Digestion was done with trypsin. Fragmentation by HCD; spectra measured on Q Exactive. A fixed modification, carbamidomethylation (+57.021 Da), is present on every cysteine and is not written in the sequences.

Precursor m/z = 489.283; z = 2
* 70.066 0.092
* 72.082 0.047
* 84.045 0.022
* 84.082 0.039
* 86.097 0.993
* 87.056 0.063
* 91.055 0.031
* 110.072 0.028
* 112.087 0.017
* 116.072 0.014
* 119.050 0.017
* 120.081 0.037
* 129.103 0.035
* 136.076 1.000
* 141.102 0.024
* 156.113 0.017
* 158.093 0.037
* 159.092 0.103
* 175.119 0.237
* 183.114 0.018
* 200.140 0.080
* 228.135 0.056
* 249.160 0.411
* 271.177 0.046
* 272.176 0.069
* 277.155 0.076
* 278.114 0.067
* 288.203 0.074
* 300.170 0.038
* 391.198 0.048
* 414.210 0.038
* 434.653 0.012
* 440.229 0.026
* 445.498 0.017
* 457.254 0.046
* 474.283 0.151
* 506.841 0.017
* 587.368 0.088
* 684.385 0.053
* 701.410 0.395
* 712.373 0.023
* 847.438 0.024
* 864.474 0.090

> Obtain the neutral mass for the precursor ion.
In daltons, 976.551, from (m/z − 1.00728) × 2.

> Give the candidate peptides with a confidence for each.
1. LYNIWIR (99%)

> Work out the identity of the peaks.
L/I immonium (86.097), N immonium (87.056), R-NH3 immonium (112.087), Y immonium (136.076), y1-NH3 (158.093), W immonium (159.092), y1 (175.119), internal NI-CO (200.140), internal NI (228.135), a2 (249.160), y2-NH3 (271.177), internal IW-CO (272.176), b2 (277.155), internal YN (278.114), y2 (288.203), internal IW (300.170), b3 (391.198), y3-NH3 (457.254), y3 (474.283), y4 (587.368), y5-NH3 (684.385), y5 (701.410), y6 (864.474)

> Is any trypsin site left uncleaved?
The peptide contains none.

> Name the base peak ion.
Ion: Y immonium. m/z: 136.076. Corresponds to the immonium ion of tyrosine.

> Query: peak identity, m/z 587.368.
What appears at m/z 587.368 is y4, namely the last 4 residues (IWIR), charge 1+.